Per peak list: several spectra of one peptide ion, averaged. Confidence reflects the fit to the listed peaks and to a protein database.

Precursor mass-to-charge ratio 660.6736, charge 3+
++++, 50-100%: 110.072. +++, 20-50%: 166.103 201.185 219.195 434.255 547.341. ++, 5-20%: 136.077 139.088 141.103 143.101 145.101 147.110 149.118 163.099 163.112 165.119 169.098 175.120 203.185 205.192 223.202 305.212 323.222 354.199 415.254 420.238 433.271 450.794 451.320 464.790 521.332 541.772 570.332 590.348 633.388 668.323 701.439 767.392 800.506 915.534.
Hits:
#1 (+304.21)-QHHYETIVMGASFR	90%
Modified residues: an iTRAQ 8-plex tag on the N-terminus
Elemental formula: C81[13C]7H134N25[15N]O24S
Cleavages seen: 6 of 13
Protein: Transaldolase A (talA, P0A867)
Species: Escherichia coli
Order taken from the database: Y4-I7, M9-F13
Peak assignments: imm(H) = 110.072, imm(Y) = 136.077, y1 = 175.120, intact tag = 305.212, b3^2 = 354.199, b1 = 433.271, b6-18^2 = 541.772, b2 = 570.332, y6 = 668.323, y7 = 767.392

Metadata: The material is from Escherichia coli. Peptide fragmentation: HCD.